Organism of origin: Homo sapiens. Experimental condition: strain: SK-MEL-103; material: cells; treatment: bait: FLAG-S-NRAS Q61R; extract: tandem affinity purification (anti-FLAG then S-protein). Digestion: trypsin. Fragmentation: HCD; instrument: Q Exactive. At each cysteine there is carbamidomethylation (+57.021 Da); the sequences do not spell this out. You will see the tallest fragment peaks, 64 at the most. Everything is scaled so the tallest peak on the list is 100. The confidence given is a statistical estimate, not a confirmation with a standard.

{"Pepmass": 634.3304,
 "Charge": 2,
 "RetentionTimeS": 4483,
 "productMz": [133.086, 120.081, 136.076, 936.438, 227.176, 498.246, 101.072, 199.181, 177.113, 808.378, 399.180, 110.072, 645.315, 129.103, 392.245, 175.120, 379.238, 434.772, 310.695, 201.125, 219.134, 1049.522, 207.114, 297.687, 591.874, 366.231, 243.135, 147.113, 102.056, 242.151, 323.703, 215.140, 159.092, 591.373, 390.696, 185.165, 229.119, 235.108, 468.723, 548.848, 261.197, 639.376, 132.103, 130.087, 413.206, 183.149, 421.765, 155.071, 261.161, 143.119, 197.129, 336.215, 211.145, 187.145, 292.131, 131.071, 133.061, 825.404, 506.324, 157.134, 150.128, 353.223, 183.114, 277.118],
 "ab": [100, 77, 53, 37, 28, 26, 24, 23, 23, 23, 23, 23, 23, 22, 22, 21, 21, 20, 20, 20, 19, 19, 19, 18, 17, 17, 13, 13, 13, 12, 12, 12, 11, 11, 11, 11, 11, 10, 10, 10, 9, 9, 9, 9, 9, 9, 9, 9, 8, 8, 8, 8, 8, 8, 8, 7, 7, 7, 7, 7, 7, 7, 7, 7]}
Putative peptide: NFHVFYQLLS
Probability correct: 99%
Modifications: none
Formula: C62H86N14O15
Calculated monoisotopic mass: 1266.6397 Da
Explained intensity: 35%
Bond coverage: 6 of 9
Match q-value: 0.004
Protein's organism: Homo sapiens
Order not fixed by the main ion series: N1-H3, L9-S10
Identified fragments: y2 +LS (219.13), b3 +NFH (399.18), b4 +V (498.25), b5 +F (645.32), b6 +Y (808.38), b7 +Q (936.44), b7++ (468.72), b8 +L (1049.52), y2-H2O (201.13), imm Q (101.07), imm H (110.07), imm F (120.08), imm Y (136.08)